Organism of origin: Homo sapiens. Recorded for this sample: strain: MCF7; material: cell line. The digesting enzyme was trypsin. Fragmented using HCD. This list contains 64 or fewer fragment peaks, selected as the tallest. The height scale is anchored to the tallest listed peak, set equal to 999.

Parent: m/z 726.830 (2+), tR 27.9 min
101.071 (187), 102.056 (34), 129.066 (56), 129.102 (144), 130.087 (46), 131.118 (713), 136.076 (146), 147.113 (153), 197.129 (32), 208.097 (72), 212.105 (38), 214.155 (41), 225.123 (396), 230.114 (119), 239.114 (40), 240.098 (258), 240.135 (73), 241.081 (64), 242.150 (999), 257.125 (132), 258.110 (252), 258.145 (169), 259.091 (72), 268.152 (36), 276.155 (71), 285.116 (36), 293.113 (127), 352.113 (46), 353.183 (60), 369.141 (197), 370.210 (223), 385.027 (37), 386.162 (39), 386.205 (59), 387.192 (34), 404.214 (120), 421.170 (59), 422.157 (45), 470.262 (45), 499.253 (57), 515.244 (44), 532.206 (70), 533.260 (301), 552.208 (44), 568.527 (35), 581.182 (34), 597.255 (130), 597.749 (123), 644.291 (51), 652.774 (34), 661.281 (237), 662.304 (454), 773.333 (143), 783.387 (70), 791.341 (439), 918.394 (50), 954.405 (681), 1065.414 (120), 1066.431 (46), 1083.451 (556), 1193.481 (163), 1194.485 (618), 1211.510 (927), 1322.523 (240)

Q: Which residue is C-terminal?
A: Lysine, written K.

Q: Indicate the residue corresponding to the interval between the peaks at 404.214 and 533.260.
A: It works out to 129.046, which fits glutamate (E) (residue mass 129.043).

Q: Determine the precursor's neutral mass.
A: Neutral mass = 2 × (m/z − 1.00728) = 1451.645 Da.

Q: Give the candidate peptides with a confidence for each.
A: IQQEYEEEQEK - 0.99

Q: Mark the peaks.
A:
* 147.113 = y1
* 276.155 = y2
* 404.214 = y3
* 533.260 = y4
* 954.405 = y7
* 1083.451 = y8
* 1211.510 = y9
* 242.150 = b2
* 370.210 = b3
* 499.253 = b4
* 662.304 = b5
* 129.102 = y1-H2O
* 130.087 = y1-NH3
* 258.145 = y2-H2O
* 386.205 = y3-H2O
* 387.192 = y3-NH3
* 515.244 = y4-H2O
* 1066.431 = y8-NH3
* 1193.481 = y9-H2O
* 1194.485 = y9-NH3
* 597.255 = y9-H2O++
* 597.749 = y9-NH3++
* 1322.523 = y10-NH3
* 661.281 = y10-H2O++
* 225.123 = b2-NH3
* 353.183 = b3-NH3
* 214.155 = a2
* 230.114 = int(QE-CO)
* 240.098 = int(QE-H2O)
* 241.081 = int(EE-H2O)
* 257.125 = int(QQ)
* 258.110 = int(QE)
* 259.091 = int(EE)
* 293.113 = int(EY)
* 421.170 = int(QEY)
* 422.157 = int(EYE)
* 101.071 = immonium Q
* 102.056 = immonium E
* 136.076 = immonium Y

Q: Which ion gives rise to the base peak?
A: The peak at m/z 242.150 is assigned to b2, which represents the first 2 residues (IQ), charge 1+.

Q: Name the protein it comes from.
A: Centrosome and spindle pole-associated protein 1 (CSPP1, Q1MSJ5), residues 810 to 820.